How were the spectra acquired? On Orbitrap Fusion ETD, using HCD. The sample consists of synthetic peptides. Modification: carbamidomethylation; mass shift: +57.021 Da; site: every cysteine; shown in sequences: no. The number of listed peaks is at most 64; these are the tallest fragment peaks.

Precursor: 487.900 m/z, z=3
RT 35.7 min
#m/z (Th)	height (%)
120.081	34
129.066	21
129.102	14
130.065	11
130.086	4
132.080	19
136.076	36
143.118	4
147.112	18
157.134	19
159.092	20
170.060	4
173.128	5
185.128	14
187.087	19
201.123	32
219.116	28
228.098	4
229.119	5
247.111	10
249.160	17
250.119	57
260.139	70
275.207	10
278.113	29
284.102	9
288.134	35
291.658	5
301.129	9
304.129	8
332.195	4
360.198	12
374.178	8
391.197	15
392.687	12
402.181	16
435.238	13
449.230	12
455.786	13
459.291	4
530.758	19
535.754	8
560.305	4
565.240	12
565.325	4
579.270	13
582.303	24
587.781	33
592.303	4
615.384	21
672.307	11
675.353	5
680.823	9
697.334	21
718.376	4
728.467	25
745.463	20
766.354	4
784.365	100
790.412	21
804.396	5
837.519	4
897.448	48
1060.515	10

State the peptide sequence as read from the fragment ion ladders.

A neutral mass of 1460.678 Da follows from the precursor at m/z 487.900 with charge 3+.

y ladder from the C-terminus, baseline water + proton = 19.018:
y1 147.112: +128.094 = K
y2 275.207: +128.095 = K
y3 435.238: +160.031 = C(+57.02)
y4 582.303: +147.065 = F
y5 697.334: +115.031 = D
y6 784.365: +87.031 = S
y7 897.448: +113.083 = L/I
y8 1060.515: +163.067 = Y
Subtracting the last y ion from MH+: 401.17 = a gap (residues unknown)

b ladder, read from the N-terminal end, beginning with a proton (1.007):
b2 288.134: +287.127 = tentatively M + R, or T + W, order unknown
b3 402.181: +114.047 = N
b4 565.240: +163.059 = Y

These singly charged ions give only part of the sequence: [287.127 Da]NYLSDFCKK. Leu and Ile weigh the same, so both are written L.

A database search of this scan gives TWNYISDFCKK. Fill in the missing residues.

TW accounts for the 287.127 gap (calc. 287.127).
Total: 1460.676 Da calculated, 1460.678 Da from the precursor.

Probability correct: 99%
Assigned peaks:
F immonium	120.081
y1-H2O	129.102
y1-NH3	130.086
Y immonium	136.076
y1	147.112
W immonium	159.092
internal IS-CO	173.128
internal IS	201.123
internal NY-CO	250.119
a2	260.139
y2	275.207
internal NY	278.113
b2	288.134
y4++	291.658
internal WN	301.129
a3	374.178
internal NYI	391.197
y6++	392.687
b3	402.181
y3	435.238
y7++	449.230
y8++	530.758
b4	565.240
y9-NH3++	579.270
y4	582.303
y9++	587.781
y10-NH3++	672.307
y10++	680.823
y5	697.334
y6-H2O	766.354
y6	784.365
y7	897.448
y8	1060.515